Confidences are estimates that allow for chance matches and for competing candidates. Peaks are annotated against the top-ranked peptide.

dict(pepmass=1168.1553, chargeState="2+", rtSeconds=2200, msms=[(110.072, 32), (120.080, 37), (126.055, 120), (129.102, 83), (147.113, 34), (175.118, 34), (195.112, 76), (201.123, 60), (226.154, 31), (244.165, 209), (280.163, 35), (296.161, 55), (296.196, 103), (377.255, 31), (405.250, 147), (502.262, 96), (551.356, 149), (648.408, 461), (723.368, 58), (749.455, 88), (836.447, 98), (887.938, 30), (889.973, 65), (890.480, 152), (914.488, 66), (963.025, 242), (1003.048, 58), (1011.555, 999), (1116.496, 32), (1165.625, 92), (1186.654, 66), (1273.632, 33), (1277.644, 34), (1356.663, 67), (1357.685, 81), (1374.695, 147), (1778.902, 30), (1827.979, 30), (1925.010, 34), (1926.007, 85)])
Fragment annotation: 147.113: y1, 244.165: y2, 551.356: y5, 648.408: y6, 749.455: y7, 1186.654: y11, 1827.979: y18, 963.025: y19²⁺, 1011.555: y20²⁺, 201.123: b2, 129.102: y1-H2O, 226.154: y2-H2O, 1003.048: y20-NH3²⁺, 296.196: b3-H2O, 195.112: PP internal, 296.161: TPP internal, 405.250: IPPP internal, 110.072: Imm-H
ID: VTIPPPSSSVAISNHVTPPPIPK, 0.90
Chemical formula: C107H175N27O31
Error: +0.6 ppm
Intensity explained: 67%
Protein match: Adaptin ear-binding coat-associated protein 1 (NECAP1, Q8NC96)
Protein positions: 195-217
Precursor neutral mass: 2334.296 Da

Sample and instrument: Sample organism: Homo sapiens. Fragment ions were generated by HCD.